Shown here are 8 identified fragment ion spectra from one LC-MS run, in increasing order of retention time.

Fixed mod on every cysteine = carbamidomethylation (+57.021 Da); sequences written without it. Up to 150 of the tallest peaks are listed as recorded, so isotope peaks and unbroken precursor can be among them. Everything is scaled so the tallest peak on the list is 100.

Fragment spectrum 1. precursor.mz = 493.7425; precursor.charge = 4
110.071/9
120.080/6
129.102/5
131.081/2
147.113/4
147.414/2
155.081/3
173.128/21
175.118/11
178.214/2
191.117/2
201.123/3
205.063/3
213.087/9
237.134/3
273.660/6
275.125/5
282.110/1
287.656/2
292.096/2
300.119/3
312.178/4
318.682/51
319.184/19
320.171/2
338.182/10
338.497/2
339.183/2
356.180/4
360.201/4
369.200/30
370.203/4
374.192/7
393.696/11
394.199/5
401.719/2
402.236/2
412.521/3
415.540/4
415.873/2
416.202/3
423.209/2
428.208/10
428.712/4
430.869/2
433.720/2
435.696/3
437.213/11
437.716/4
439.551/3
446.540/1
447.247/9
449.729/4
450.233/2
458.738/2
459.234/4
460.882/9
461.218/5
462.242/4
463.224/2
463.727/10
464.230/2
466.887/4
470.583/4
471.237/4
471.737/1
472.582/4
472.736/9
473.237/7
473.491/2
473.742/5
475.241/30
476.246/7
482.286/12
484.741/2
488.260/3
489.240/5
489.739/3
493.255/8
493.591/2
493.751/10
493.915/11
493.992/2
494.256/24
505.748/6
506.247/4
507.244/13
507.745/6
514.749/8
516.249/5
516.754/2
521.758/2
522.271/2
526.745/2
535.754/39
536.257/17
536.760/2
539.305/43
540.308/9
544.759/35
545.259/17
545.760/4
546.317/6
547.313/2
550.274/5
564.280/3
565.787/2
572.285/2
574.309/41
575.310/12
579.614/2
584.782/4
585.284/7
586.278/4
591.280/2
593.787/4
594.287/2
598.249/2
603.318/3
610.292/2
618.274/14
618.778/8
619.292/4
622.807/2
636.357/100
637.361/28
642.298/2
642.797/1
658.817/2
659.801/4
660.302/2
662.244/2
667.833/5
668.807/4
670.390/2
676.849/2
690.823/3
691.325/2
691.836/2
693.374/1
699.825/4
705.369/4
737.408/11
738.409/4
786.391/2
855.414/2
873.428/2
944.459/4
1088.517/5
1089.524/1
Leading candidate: SLHHVPDSASGM[Oxidation]TPGLGHR
Estimated confidence: secure
Matched intensity: 81%
Marked peaks: Imm-H (110.07) | internal PG (155.08) | a2 (173.13) | y1 (175.12) | b2 (201.12) | internal GM[Oxidation] (205.06) | internal PD (213.09) | internal HV (237.13) | internal HH (275.13) | internal PDS-18 (282.11) | b5^2+ (287.66) | internal SGM[Oxidation] (292.10) | internal PDS (300.12) | y2 (312.18) | y6^2+ (318.68) | y6^2+ isotope (319.18) | b3-18 (320.17) | b3 (338.18) | b3 isotope (339.18) | y7-18^2+ (360.20) | y3 (369.20) | y3 isotope (370.20) | internal HHV (374.19) | b7^2+ (393.70) | b7^2+ isotope (394.20) | b12^3+ (412.52) | b8-18^2+ (428.21) | b8-18^2+ isotope (428.71) | y8-18^2+ (433.72) | b8^2+ (437.21) | b8^2+ isotope (437.72) | a4 (447.25) | internal PGLGH (462.24) | b9-18^2+ (463.73) | b9-18^2+ isotope (464.23) | y14^3+ (466.89) | y9^2+ (471.24) | y9^2+ isotope (471.74) | b9^2+ (472.74) | b9^2+ isotope (473.24) | b9^2+ 2nd isotope (473.74) | b4 (475.24) | b4 isotope (476.25) | y4 (482.29) | precursor-18^4+ (489.24) | y10-18^2+ (505.75) | y10-18^2+ isotope (506.25) | b10-18^2+ (507.24) | b10-18^2+ isotope (507.75) | y10^2+ (514.75) | b10^2+ (516.25) | b10^2+ isotope (516.75) | y5-17 (522.27) | b11-18^2+ (535.75) | b11-18^2+ isotope (536.26) | b11-18^2+ 2nd isotope (536.76) | y5 (539.31) | y5 isotope (540.31) | b11^2+ (544.76) | b11^2+ isotope (545.26) | b11^2+ 2nd isotope (545.76) | a5 (546.32) | a5 isotope (547.31) | y11^2+ (550.27) | b5 (574.31) | b5 isotope (575.31) | y12-18^2+ (584.78) | y17^3+ (591.28) | y12^2+ (593.79) | y12^2+ isotope (594.29) | b12^2+ (618.27) | b12^2+ isotope (618.78) | y6 (636.36) | y6 isotope (637.36) | y13-18^2+ (642.30) | y13-18^2+ isotope (642.80) | b13-18^2+ (659.80) | b13-18^2+ isotope (660.30) | y14-64^2+ (667.83) | b13^2+ (668.81) | y14-18^2+ (690.82) | y14-18^2+ isotope (691.33) | y14-18^2+ 2nd isotope (691.84) | y14^2+ (699.83) | y7 (737.41) | y7 isotope (738.41) | b7 (786.39) | b8-18 (855.41) | b8 (873.43) | b9 (944.46) | b11 (1088.52) | b11 isotope (1089.52)

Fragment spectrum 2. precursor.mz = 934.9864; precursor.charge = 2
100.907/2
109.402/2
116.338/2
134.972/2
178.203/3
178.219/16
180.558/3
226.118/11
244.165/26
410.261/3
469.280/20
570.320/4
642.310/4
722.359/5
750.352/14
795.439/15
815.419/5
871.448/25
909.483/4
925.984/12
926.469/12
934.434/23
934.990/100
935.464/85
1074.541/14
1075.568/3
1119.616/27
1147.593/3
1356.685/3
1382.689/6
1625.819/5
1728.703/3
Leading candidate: APATASNHPLNPGATPQPK
Estimated confidence: probable
Matched intensity: 60%
Marked peaks: internal PQ (226.12) | y2 (244.17) | y4 (469.28) | y5 (570.32) | a8 (722.36) | b8 (750.35) | y8 (795.44) | y16^2+ (815.42) | y9 (909.48) | precursor-18^2+ (925.98) | precursor-17^2+ (926.47) | precursor^2+ (934.99) | b11 (1074.54) | y11 (1119.62) | b15-18 (1382.69) | b17 (1625.82)

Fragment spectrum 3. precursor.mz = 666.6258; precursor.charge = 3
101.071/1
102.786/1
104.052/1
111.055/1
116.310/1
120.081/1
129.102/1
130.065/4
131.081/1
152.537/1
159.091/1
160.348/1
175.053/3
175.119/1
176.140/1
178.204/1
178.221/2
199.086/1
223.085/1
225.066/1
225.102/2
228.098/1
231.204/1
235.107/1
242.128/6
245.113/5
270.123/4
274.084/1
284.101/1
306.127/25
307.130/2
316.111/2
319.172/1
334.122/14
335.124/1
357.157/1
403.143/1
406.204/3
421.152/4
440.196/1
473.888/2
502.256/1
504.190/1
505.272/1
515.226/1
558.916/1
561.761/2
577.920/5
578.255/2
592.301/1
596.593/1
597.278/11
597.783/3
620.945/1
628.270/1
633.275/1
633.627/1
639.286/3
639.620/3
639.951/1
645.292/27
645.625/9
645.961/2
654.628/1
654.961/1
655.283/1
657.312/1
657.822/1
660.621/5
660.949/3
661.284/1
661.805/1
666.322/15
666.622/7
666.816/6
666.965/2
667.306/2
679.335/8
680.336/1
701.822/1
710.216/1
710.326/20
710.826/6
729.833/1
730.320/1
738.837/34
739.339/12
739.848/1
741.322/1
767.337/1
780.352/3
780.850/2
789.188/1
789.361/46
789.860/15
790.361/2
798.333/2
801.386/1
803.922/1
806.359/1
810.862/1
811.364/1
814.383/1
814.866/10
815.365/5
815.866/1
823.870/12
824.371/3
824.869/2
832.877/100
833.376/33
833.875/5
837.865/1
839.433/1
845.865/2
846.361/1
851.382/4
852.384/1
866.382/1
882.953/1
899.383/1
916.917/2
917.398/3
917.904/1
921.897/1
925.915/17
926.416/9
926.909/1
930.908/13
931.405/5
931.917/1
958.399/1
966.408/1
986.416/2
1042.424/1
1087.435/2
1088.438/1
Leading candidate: M[Oxidation]WSTGPEARDGDSSVSSGR
Estimated confidence: secure
Matched intensity: 79%
Marked peaks: Imm-M (104.05) | Imm-W (159.09) | y1 (175.12) | b2-64 (270.12) | a2 (306.13) | a2 isotope (307.13) | b2-18 (316.11) | y3 (319.17) | b2 (334.12) | b2 isotope (335.12) | b3-64 (357.16) | b3-18 (403.14) | y4 (406.20) | b3 (421.15) | b4-18 (504.19) | y5 (505.27) | b5-64 (515.23) | y11^2+ (561.76) | y6 (592.30) | y12^2+ (597.28) | y12^2+ isotope (597.78) | precursor-64^3+ (645.29) | precursor-64^3+ isotope (645.63) | precursor-64^3+ 2nd isotope (645.96) | precursor-18^3+ (660.62) | precursor-18^3+ isotope (660.95) | precursor-18^3+ 2nd isotope (661.28) | y13^2+ (661.81) | precursor^3+ (666.62) | precursor^3+ isotope (666.97) | precursor^3+ 2nd isotope (667.31) | y7 (679.34) | y7 isotope (680.34) | y14^2+ (710.33) | y14^2+ isotope (710.83) | y15-18^2+ (729.83) | y15-17^2+ (730.32) | y15^2+ (738.84) | y15^2+ isotope (739.34) | y15^2+ 2nd isotope (739.85) | b7-64 (741.32) | y16-18^2+ (780.35) | y16-18^2+ isotope (780.85) | y16^2+ (789.36) | y16^2+ isotope (789.86) | y16^2+ 2nd isotope (790.36) | y17-18^2+ (823.87) | y17-18^2+ isotope (824.37) | y17-18^2+ 2nd isotope (824.87) | y17^2+ (832.88) | y17^2+ isotope (833.38) | y17^2+ 2nd isotope (833.88) | y9 (851.38) | y9 isotope (852.38) | y18-18^2+ (916.92) | y18-17^2+ (917.40) | y18-17^2+ isotope (917.90) | y18^2+ (925.92) | y18^2+ isotope (926.42) | y18^2+ 2nd isotope (926.91) | y10 (966.41)

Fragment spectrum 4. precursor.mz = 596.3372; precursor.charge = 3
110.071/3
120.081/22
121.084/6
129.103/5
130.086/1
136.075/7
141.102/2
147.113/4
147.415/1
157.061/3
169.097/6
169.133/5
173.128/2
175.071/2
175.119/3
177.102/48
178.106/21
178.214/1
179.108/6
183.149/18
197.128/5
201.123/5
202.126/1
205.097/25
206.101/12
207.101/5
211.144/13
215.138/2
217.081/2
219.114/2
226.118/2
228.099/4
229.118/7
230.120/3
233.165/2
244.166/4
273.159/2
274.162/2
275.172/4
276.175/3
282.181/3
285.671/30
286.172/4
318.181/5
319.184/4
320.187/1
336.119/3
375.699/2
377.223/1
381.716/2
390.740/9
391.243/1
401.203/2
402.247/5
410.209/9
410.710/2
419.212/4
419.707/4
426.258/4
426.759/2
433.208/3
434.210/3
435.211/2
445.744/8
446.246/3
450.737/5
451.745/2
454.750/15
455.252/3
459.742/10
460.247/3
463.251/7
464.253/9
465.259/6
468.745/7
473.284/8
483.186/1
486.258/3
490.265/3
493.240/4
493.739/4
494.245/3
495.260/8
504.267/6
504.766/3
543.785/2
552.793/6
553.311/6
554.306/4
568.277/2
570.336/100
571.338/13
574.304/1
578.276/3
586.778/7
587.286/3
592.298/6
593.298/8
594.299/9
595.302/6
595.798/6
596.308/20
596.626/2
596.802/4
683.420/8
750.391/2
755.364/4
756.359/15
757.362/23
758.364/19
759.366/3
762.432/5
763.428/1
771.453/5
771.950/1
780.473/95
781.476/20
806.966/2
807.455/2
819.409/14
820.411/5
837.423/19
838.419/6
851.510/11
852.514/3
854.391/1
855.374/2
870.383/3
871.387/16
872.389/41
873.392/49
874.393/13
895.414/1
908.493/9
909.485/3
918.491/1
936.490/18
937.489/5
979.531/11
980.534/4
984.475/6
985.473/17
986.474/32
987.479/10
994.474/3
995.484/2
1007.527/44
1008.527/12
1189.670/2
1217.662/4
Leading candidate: SSAPRGPPSVAPLPAGIGR
Estimated confidence: secure
Matched intensity: 48%
Marked peaks: internal AP-28 (141.10) | b2-18 (157.06) | internal AP (169.10) | b2 (175.07) | y1 (175.12) | internal PL-28 (183.15) | internal PL (211.14) | internal PAG (226.12) | b3-18 (228.10) | internal APL (282.18) | y6^2+ (285.67) | y6^2+ isotope (286.17) | b8^2+ (375.70) | y8^2+ (390.74) | y8^2+ isotope (391.24) | y4 (402.25) | b9-18^2+ (410.21) | b9-18^2+ isotope (410.71) | b9^2+ (419.21) | b9^2+ isotope (419.71) | y9^2+ (426.26) | y9^2+ isotope (426.76) | b10-18^2+ (459.74) | b10-18^2+ isotope (460.25) | b10^2+ (468.75) | y5 (473.28) | b11-18^2+ (495.26) | b11^2+ (504.27) | b11^2+ isotope (504.77) | b12-18^2+ (543.79) | b12^2+ (552.79) | y6-17 (553.31) | y6-17 isotope (554.31) | y6 (570.34) | y6 isotope (571.34) | y7 (683.42) | b8 (750.39) | y16^2+ (771.45) | y16^2+ isotope (771.95) | y8 (780.47) | y8 isotope (781.48) | b9-18 (819.41) | b9-18 isotope (820.41) | b9 (837.42) | b9 isotope (838.42) | y9 (851.51) | y9 isotope (852.51) | a10 (908.49) | a10 isotope (909.49) | b10 (936.49) | b10 isotope (937.49) | a11 (979.53) | a11 isotope (980.53) | b11 (1007.53) | b11 isotope (1008.53) | a13 (1189.67) | b13 (1217.66)

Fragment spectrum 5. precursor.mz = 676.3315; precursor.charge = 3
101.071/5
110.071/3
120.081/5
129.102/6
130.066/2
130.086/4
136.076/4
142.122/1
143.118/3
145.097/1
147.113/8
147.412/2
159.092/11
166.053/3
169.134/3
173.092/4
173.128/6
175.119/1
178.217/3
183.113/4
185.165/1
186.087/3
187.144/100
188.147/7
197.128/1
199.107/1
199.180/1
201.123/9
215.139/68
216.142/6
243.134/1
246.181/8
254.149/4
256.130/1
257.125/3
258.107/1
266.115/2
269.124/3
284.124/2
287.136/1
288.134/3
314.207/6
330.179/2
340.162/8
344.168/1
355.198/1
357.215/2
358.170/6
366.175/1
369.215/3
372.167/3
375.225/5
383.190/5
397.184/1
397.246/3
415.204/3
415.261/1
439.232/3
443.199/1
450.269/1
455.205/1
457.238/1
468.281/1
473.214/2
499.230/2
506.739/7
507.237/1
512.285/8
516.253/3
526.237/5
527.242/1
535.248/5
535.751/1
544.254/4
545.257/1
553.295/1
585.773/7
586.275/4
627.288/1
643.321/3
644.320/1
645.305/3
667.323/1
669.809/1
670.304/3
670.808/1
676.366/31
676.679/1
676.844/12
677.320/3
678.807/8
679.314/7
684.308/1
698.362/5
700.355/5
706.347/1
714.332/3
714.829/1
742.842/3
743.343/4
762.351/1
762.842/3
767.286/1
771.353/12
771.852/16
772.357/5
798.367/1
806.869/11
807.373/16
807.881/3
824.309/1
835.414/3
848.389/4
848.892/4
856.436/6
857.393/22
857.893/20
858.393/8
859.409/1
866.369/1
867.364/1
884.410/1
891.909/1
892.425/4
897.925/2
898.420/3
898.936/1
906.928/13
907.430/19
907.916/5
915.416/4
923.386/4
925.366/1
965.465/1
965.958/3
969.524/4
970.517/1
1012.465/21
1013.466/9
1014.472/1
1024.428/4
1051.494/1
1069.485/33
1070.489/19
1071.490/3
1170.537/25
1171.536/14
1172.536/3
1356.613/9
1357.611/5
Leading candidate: TLVTAGGAWTGPGCWHEVK
Estimated confidence: secure
Matched intensity: 75%
Marked peaks: Imm-H (110.07) | y1-18 (129.10) | y1-17 (130.09) | internal TA-28 (145.10) | y1 (147.11) | Imm-W (159.09) | internal TA (173.09) | internal VT-28 (173.13) | internal VT-18 (183.11) | internal AGG (186.09) | a2 (187.14) | a2 isotope (188.15) | b2-18 (197.13) | internal VT (201.12) | b2 (215.14) | b2 isotope (216.14) | y2 (246.18) | internal TGP (256.13) | internal AGGA (257.13) | internal TAGG (287.14) | internal WT (288.13) | b3 (314.21) | y3-18 (357.22) | internal HEV (366.18) | internal GGAW (372.17) | y3 (375.23) | b4-18 (397.25) | b5-18 (468.28) | y8^2+ (506.74) | y8^2+ isotope (507.24) | y4 (512.29) | y9-18^2+ (526.24) | y9^2+ (535.25) | y9^2+ isotope (535.75) | y10^2+ (585.77) | y10^2+ isotope (586.28) | y11-18^2+ (669.81) | y11^2+ (678.81) | y11^2+ isotope (679.31) | y5 (698.36) | y12^2+ (714.33) | y12^2+ isotope (714.83) | y13^2+ (742.84) | y13^2+ isotope (743.34) | y14-18^2+ (762.35) | y14-17^2+ (762.84) | internal PGCWHE (767.29) | y14^2+ (771.35) | y14^2+ isotope (771.85) | y14^2+ 2nd isotope (772.36) | y15^2+ (806.87) | y15^2+ isotope (807.37) | y15^2+ 2nd isotope (807.88) | y16-18^2+ (848.39) | y16-18^2+ isotope (848.89) | y16^2+ (857.39) | y16^2+ isotope (857.89) | y16^2+ 2nd isotope (858.39) | y17-18^2+ (897.93) | y17^2+ (906.93) | y17^2+ isotope (907.43) | y7 (915.42) | y8 (1012.47) | y8 isotope (1013.47) | y8 2nd isotope (1014.47) | y9 (1069.49) | y9 isotope (1070.49) | y9 2nd isotope (1071.49) | y10 (1170.54) | y10 isotope (1171.54) | y10 2nd isotope (1172.54) | y11 (1356.61) | y11 isotope (1357.61)

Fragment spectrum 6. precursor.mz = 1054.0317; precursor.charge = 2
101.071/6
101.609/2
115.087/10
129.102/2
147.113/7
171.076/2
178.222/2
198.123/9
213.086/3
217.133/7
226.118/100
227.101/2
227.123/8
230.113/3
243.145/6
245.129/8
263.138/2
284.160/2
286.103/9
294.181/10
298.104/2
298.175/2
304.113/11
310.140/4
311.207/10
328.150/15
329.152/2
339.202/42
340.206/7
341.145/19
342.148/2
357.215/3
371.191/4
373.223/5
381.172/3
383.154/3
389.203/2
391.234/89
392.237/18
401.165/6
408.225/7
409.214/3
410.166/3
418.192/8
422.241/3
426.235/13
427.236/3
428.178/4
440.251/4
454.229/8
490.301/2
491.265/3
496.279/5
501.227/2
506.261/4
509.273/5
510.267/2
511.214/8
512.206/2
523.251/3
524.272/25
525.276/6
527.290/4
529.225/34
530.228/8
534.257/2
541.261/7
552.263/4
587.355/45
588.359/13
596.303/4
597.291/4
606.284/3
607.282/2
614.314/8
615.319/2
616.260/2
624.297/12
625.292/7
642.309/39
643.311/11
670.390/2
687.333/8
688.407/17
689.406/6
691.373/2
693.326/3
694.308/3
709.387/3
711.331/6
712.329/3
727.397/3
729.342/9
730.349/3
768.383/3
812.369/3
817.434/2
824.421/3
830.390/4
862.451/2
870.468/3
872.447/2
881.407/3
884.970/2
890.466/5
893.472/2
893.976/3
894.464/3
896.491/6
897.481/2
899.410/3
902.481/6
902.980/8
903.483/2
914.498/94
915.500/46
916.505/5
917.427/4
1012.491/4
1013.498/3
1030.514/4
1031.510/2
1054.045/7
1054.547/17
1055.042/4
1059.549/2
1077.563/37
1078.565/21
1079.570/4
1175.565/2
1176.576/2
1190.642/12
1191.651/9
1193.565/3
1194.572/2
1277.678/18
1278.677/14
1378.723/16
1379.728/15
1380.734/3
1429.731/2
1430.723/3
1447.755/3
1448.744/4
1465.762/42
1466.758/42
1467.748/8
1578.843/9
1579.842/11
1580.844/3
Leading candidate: TSDPQISTSLYPETPVPFK
Estimated confidence: secure
Matched intensity: 87%
Marked peaks: Imm-Q (101.07) | y1-18 (129.10) | y1 (147.11) | b2-18 (171.08) | internal PQ-28 (198.12) | internal DP (213.09) | internal PF-28 (217.13) | internal PQ (226.12) | internal PE (227.10) | internal PQ isotope (227.12) | internal PF (245.13) | b3-18 (286.10) | y2 (294.18) | internal TPV (298.18) | b3 (304.11) | internal PET-18 (310.14) | internal PET (328.15) | internal PET isotope (329.15) | internal PQI (339.20) | internal PQI isotope (340.21) | internal DPQ (341.15) | internal DPQ isotope (342.15) | y3-18 (373.22) | b4-18 (383.15) | internal ISTS (389.20) | y3 (391.23) | y3 isotope (392.24) | b4 (401.17) | internal PQIS (426.24) | internal PQIS isotope (427.24) | internal SDPQ (428.18) | internal DPQI (454.23) | y4 (490.30) | a5 (501.23) | b5-18 (511.21) | internal PETPV (524.27) | internal PETPV isotope (525.28) | internal PQIST (527.29) | b5 (529.23) | b5 isotope (530.23) | y5 (587.36) | y5 isotope (588.36) | a6 (614.31) | a6 isotope (615.32) | b6-18 (624.30) | b6-18 isotope (625.29) | b6 (642.31) | b6 isotope (643.31) | y6-18 (670.39) | y6 (688.41) | y6 isotope (689.41) | b7-18 (711.33) | b7-18 isotope (712.33) | b7 (729.34) | b7 isotope (730.35) | b8 (830.39) | y16-18^2+ (893.47) | y16-18^2+ isotope (893.98) | y16-18^2+ 2nd isotope (894.46) | y8-18 (896.49) | y8-18 isotope (897.48) | b9-18 (899.41) | y16^2+ (902.48) | y16^2+ isotope (902.98) | y16^2+ 2nd isotope (903.48) | y8 (914.50) | y8 isotope (915.50) | y8 2nd isotope (916.51) | b9 (917.43) | b10-18 (1012.49) | b10-18 isotope (1013.50) | b10 (1030.51) | b10 isotope (1031.51) | precursor^2+ (1054.05) | precursor^2+ isotope (1054.55) | precursor^2+ 2nd isotope (1055.04) | y9-18 (1059.55) | y9 (1077.56) | y9 isotope (1078.57) | y9 2nd isotope (1079.57) | b11-18 (1175.57) | b11-18 isotope (1176.58) | y10 (1190.64) | y10 isotope (1191.65) | b11 (1193.57) | b11 isotope (1194.57) | y11 (1277.68) | y11 isotope (1278.68) | y12 (1378.72) | y12 isotope (1379.73) | y12 2nd isotope (1380.73) | y13-18 (1447.76) | y13-17 (1448.74) | y13 (1465.76) | y13 isotope (1466.76) | y13 2nd isotope (1467.75) | y14 (1578.84) | y14 isotope (1579.84) | y14 2nd isotope (1580.84)

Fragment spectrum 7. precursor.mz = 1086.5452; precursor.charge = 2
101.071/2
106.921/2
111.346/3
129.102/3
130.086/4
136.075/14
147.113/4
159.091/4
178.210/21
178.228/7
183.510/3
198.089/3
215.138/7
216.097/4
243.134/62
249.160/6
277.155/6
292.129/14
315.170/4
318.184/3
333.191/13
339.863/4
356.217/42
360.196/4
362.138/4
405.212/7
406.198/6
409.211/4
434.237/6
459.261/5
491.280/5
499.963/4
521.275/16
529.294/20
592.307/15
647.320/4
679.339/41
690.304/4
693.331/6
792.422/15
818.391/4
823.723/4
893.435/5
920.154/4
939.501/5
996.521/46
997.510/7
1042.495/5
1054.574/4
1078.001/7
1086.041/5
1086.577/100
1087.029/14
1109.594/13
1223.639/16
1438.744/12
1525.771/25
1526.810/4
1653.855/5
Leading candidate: IELYQSSQNLGFISASTWK
Estimated confidence: probable
Matched intensity: 63%
Marked peaks: Imm-Q (101.07) | y1-18 (129.10) | y1-17 (130.09) | Imm-Y (136.08) | y1 (147.11) | Imm-W (159.09) | internal QS-18 (198.09) | a2 (215.14) | internal QS (216.10) | b2 (243.13) | internal LY-28 (249.16) | internal LY (277.16) | internal YQ (292.13) | internal LGF (318.18) | y2 (333.19) | b3 (356.22) | internal LYQ (405.21) | internal ELY (406.20) | y3 (434.24) | y4 (521.28) | y5 (592.31) | y6 (679.34) | y7 (792.42) | y15-18^2+ (818.39) | y8 (939.50) | y9 (996.52) | y9 isotope (997.51) | y10 (1109.59) | y11 (1223.64) | y13 (1438.74) | y14 (1525.77) | y15 (1653.86)

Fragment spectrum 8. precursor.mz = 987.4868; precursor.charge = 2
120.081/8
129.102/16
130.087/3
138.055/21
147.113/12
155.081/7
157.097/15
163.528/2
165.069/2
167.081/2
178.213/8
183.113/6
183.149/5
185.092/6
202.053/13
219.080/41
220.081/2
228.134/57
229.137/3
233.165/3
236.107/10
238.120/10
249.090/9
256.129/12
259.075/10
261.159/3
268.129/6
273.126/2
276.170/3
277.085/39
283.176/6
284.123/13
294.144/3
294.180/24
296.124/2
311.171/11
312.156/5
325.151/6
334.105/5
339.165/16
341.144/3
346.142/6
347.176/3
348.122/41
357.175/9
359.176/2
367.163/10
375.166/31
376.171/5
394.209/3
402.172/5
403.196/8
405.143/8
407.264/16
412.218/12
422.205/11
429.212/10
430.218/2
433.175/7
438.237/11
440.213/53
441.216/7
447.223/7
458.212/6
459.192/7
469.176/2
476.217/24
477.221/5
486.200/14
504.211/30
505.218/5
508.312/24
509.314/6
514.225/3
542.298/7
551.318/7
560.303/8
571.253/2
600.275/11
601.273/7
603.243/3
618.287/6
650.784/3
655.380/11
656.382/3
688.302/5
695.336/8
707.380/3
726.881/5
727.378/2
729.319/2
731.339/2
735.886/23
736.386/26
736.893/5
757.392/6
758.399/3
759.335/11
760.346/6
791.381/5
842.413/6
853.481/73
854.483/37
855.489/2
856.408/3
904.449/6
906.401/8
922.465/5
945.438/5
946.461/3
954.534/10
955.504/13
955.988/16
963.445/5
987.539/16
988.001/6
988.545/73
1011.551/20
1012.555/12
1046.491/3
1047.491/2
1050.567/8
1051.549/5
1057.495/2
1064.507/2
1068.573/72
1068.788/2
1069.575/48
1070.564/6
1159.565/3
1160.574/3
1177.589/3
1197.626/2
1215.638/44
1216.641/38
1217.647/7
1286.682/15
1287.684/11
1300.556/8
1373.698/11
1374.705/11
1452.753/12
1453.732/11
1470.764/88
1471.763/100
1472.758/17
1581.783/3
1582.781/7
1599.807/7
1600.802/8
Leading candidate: GVAM[Oxidation]EPSAFGGTPTFTLFK
Estimated confidence: secure
Matched intensity: 74%
Marked peaks: Imm-F (120.08) | a2 (129.10) | y1-17 (130.09) | y1 (147.11) | b2 (157.10) | internal PS-18 (167.08) | internal PS (185.09) | internal AM[Oxidation] (219.08) | internal AM[Oxidation] isotope (220.08) | b3 (228.13) | b3 isotope (229.14) | internal LF-28 (233.17) | internal PSA-18 (238.12) | internal M[Oxidation]E-28 (249.09) | internal PSA (256.13) | internal M[Oxidation]E-18 (259.08) | internal LF (261.16) | y2-18 (276.17) | internal M[Oxidation]E (277.09) | y2 (294.18) | b4-64 (311.17) | a4 (347.18) | internal AM[Oxidation]E (348.12) | internal GTPT (357.18) | b4 (375.17) | b4 isotope (376.17) | internal PSAF (403.20) | y3 (407.26) | b5-64 (440.21) | b5-64 isotope (441.22) | internal TPTF (447.22) | a5 (476.22) | a5 isotope (477.22) | b5-18 (486.20) | b5 (504.21) | b5 isotope (505.22) | y4 (508.31) | y4 isotope (509.31) | internal PTFTL (560.30) | y5 (655.38) | y5 isotope (656.38) | b7 (688.30) | b8-64 (695.34) | internal PTFTLF (707.38) | y14-18^2+ (726.88) | y14-18^2+ isotope (727.38) | a8 (731.34) | y14^2+ (735.89) | y14^2+ isotope (736.39) | y14^2+ 2nd isotope (736.89) | b8 (759.34) | b8 isotope (760.35) | b9-64 (842.41) | y7 (853.48) | y7 isotope (854.48) | y7 2nd isotope (855.49) | b9 (906.40) | y8 (954.53) | y9 (1011.55) | y9 isotope (1012.56) | y10-18 (1050.57) | y10-17 (1051.55) | b12-64 (1057.50) | y10 (1068.57) | y10 isotope (1069.58) | y10 2nd isotope (1070.56) | y11-18 (1197.63) | y11 (1215.64) | y11 isotope (1216.64) | y11 2nd isotope (1217.65) | y12 (1286.68) | y12 isotope (1287.68) | y13 (1373.70) | y13 isotope (1374.71) | y14-18 (1452.75) | y14-17 (1453.73) | y14 (1470.76) | y14 isotope (1471.76) | y14 2nd isotope (1472.76) | y15-18 (1581.78) | y15-17 (1582.78) | y15 (1599.81) | y15 isotope (1600.80)

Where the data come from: Sample conditions: run type: standard; material: synthetic tryptic peptide pool. Mass spectrometer Orbitrap Fusion ETD, fragmentation HCD. Material: synthetic peptides.